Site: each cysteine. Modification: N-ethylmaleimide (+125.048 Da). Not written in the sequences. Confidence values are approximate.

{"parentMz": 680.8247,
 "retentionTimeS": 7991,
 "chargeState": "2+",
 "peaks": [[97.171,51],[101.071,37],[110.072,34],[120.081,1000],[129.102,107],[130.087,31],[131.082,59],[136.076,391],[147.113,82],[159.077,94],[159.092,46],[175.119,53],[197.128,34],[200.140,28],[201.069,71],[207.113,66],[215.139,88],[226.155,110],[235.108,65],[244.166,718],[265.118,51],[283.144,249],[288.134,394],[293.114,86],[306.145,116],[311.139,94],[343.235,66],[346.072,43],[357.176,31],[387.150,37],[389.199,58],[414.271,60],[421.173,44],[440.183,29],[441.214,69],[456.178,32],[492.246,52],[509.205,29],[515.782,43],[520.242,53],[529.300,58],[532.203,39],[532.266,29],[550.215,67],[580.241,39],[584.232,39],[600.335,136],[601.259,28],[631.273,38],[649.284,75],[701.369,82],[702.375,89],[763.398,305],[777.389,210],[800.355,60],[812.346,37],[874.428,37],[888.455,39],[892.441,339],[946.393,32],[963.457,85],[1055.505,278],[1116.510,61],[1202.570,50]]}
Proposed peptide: ASFYEYADAVPK
Conf.: 99%
Modifications: none
Molecular formula: C64H89N13O20
Monoisotopic mass: 1359.6347 Da
Error: +0.1 ppm
Intensity explained: 74%
Bonds covered: 10 of 11
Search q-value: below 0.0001
Residues whose order the peaks leave open: A1-S2
Peak identities: 120.081: immonium F, 244.166: y2+, 288.134: b3-H2O+, 136.076: immonium Y, 892.441: y8+, 763.398: y7+, 1055.505: y9+, 283.144: int FY-CO, 600.335: y6+, 306.145: b3+, 226.155: y2-H2O+, 129.102: y1-H2O+, 159.077: b2+, 311.139: int FY, 293.114: int YE, 147.113: y1+, 207.113: int SF-CO, 343.235: y3+, 235.108: int SF, 414.271: y4+, 131.082: a2+, 529.300: y5+, 265.118: int YE-CO, 1202.570: y10+, 421.173: int YADA, 580.241: b5-H2O+, 874.428: y8-H2O+, 197.128: int VP, 456.178: int YEY, 357.176: int ADAV, 130.087: y1-NH3+, 440.183: int FYE
Likely also present: QSAENAAQYIADPQFTER (3+, m/z 680.32): 175.119: y1+, 601.259: b6+, 777.389: y6+, 800.355: b8+, 963.457: y8+

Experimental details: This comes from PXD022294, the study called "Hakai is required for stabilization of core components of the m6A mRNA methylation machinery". The sample derives from Drosophila melanogaster. The sample: strain: S2R+; material: cells; genotype: control knockdown (lacZ dsRNA). Proteolysis: trypsin. MS2 spectra: HCD, acquired on Q Exactive Plus.